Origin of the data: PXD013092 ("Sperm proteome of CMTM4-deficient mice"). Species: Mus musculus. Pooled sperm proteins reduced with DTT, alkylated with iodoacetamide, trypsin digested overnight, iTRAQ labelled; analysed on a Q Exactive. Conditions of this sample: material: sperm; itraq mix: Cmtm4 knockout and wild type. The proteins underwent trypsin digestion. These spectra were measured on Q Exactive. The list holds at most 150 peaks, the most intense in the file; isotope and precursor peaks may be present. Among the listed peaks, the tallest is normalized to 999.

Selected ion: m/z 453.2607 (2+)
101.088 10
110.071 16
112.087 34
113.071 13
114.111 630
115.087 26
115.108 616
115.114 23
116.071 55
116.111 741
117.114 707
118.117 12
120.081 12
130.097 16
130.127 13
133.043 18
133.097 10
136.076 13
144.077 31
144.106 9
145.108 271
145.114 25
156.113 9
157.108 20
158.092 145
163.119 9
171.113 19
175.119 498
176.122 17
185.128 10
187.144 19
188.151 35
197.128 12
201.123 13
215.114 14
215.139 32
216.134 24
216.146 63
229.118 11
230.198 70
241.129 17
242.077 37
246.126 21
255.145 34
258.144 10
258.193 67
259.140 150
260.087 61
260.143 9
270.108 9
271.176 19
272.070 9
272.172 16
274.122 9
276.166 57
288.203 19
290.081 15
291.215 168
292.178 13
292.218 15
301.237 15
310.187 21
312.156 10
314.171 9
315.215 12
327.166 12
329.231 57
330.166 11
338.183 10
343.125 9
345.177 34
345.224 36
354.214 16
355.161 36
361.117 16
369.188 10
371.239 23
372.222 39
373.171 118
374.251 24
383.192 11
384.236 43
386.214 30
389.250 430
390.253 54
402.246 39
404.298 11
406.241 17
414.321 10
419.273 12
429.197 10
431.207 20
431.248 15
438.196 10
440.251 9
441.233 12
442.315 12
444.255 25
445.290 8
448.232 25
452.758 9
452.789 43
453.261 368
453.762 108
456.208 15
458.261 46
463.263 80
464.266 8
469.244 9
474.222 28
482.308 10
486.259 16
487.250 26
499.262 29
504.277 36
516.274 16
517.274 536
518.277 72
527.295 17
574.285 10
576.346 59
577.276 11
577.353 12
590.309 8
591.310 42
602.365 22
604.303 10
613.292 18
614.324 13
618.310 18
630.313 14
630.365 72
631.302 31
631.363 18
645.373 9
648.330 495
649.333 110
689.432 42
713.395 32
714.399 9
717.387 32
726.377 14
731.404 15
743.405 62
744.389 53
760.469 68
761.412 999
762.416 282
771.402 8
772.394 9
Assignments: 175.119 [y1 +R] | 276.166 [y2 +T] | 389.250 [y3 +L] | 504.277 [y4 +D] | 591.310 [y5 +S] | 648.330 [y6 +G] | 258.193 [b1 +[iTRAQ4plex]-L] | 315.215 [b2 +G] | 402.246 [b3 +S] | 517.274 [b4 +D] | 731.404 [b6 +LT] | 157.108 [y1-H2O] | 158.092 [y1-NH3] | 259.140 [y2-NH3] | 371.239 [y3-H2O] | 372.222 [y3-NH3] | 487.250 [y4-NH3] | 574.285 [y5-NH3] | 631.302 [y6-NH3] | 384.236 [b3-H2O] | 499.262 [b4-H2O] | 713.395 [b6-H2O] | 230.198 [a1] | 374.251 [a3] | 444.255 [precursor-H2O^2] | 453.261 [precursor^2] | 187.144 [LT-CO internal] | 197.128 [LT-H2O internal] | 201.123 [DL-CO internal] | 215.139 [LT internal] | 229.118 [DL internal] | 242.077 [GSD-H2O internal] | 260.087 [GSD internal] | 312.156 [DLT-H2O internal] | 330.166 [DLT internal] | 373.171 [GSDL internal] | 112.087 [immonium R-NH3] | 145.108 [tag ion] | 114.111 [tag reporter] | 115.108 [tag reporter] | 115.114 [tag reporter] | 116.111 [tag reporter] | 117.114 [tag reporter] | 118.117 [tag reporter M+1] | 176.122 [y1 M+1] | 260.143 [y2-NH3 M+1] | 390.253 [y3 M+1] | 453.762 [precursor^2 M+1] | 518.277 [b4 M+1] | 649.333 [y6 M+1] | 714.399 [b6-H2O M+1]
Best candidate: [iTRAQ4plex]-LGSDLTR (99%)
Elemental formula: C35[13C]3H68N11[15N]O13
Calculated monoisotopic mass: 904.5100 Da
Explained intensity: 67%
Cleavages seen: 6 of 6
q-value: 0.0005
Source protein: Predicted gene 1096 (Gm1096, A0ABA7IXB7)
Protein positions: 34-40
Measured neutral mass: 904.507 Da
Order not fixed by the main ion series: none